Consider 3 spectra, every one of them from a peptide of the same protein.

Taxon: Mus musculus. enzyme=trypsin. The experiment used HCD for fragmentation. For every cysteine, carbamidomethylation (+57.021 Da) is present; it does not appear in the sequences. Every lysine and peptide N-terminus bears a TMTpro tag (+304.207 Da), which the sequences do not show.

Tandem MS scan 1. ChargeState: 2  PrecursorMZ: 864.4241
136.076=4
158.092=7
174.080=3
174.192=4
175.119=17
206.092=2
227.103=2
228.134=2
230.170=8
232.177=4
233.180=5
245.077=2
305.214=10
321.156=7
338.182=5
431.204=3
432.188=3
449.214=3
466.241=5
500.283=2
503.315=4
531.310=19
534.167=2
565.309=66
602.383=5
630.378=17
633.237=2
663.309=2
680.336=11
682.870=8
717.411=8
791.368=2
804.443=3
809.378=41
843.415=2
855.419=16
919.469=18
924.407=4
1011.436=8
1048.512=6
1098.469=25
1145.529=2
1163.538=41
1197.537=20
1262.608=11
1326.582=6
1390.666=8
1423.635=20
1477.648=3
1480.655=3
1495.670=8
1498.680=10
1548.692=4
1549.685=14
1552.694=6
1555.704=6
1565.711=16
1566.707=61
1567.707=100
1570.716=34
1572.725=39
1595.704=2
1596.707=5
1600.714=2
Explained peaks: 175.119 (y1); 338.182 (y2); 466.241 (y3); 565.309 (y4); 680.336 (y5); 809.378 (y6); 924.407 (y7); 1011.436 (y8); 1098.469 (y9); 1197.537 (y10); 1326.582 (y11); 531.310 (b2); 630.378 (b3); 717.411 (b4); 804.443 (b5); 919.469 (b6); 1048.512 (b7); 1163.538 (b8); 1262.608 (b9); 1390.666 (b10); 158.092 (y1-NH3); 321.156 (y2-NH3); 449.214 (y3-NH3); 663.309 (y5-NH3); 791.368 (y6-H2O); 1145.529 (b8-H2O); 503.315 (a2); 602.383 (a3); 855.419 (precursor-H2O 2+); 228.134 (int VQ); 245.077 (int DE); 136.076 (imm Y); 305.214 (whole tag)
Candidate peptides:
- PEVSSDEDVQYR: secure, 99%

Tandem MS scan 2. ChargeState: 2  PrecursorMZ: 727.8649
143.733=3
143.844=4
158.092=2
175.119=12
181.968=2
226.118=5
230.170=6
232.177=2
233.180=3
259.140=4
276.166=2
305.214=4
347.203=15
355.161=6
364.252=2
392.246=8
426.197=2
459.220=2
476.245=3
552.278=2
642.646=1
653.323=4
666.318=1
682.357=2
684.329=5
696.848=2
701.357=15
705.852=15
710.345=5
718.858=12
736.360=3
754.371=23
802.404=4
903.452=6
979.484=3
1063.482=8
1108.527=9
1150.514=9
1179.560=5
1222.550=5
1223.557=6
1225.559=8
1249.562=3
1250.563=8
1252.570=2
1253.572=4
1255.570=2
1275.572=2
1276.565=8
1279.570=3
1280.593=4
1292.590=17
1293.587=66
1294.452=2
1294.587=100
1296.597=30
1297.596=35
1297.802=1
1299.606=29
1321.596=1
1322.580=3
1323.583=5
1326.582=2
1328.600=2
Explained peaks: 175.119 (y1); 276.166 (y2); 347.203 (y3); 476.245 (y4); 701.357 (y6); 802.404 (y7); 903.452 (y8); 1063.482 (y9); 392.246 (b1); 552.278 (b2); 653.323 (b3); 754.371 (b4); 979.484 (b6); 1108.527 (b7); 1179.560 (b8); 158.092 (y1-NH3); 259.140 (y2-NH3); 459.220 (y4-NH3); 684.329 (y6-NH3); 736.360 (b4-H2O); 364.252 (a1); 718.858 (precursor-H2O 2+); 355.161 (int PQE); 426.197 (int PQEA); 305.214 (whole tag)
Candidate peptides:
- SCTTPQEATR: secure, 99%

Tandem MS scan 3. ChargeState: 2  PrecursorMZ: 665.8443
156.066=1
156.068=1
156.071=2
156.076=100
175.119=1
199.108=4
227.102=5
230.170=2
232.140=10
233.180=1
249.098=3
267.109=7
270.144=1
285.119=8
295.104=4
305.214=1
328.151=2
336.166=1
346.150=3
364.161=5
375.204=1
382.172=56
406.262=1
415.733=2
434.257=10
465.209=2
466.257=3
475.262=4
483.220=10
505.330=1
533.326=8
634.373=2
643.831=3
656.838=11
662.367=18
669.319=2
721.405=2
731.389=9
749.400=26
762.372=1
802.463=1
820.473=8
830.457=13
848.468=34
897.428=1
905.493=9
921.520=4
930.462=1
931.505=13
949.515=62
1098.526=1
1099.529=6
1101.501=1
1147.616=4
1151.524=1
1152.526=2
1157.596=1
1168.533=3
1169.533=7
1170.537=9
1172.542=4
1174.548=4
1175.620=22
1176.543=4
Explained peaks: 156.076 (y1); 285.119 (y2); 382.172 (y3); 483.220 (y4); 669.319 (y6); 897.428 (y8); 434.257 (b1); 533.326 (b2); 662.367 (b3); 749.400 (b4); 848.468 (b5); 949.515 (b6); 1175.620 (b8); 267.109 (y2-H2O); 364.161 (y3-H2O); 465.209 (y4-H2O); 731.389 (b4-H2O); 830.457 (b5-H2O); 931.505 (b6-H2O); 1157.596 (b8-H2O); 406.262 (a1); 505.330 (a2); 634.373 (a3); 721.405 (a4); 820.473 (a5); 921.520 (a6); 1147.616 (a8); 656.838 (precursor-H2O 2+); 199.108 (int TP); 227.102 (int PE); 328.151 (int TPE); 305.214 (whole tag)
Candidate peptides:
- EVESVTPEH: secure, 99%

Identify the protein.
Trifunctional enzyme subunit alpha, mitochondrial (Hadha, Q8BMS1).

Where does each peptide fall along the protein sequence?
SCTTPQEATR (109-118), EVESVTPEH (461-469), PEVSSDEDVQYR (665-676).

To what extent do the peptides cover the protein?
The coverage comes to 31 of 763 residues, or 4%.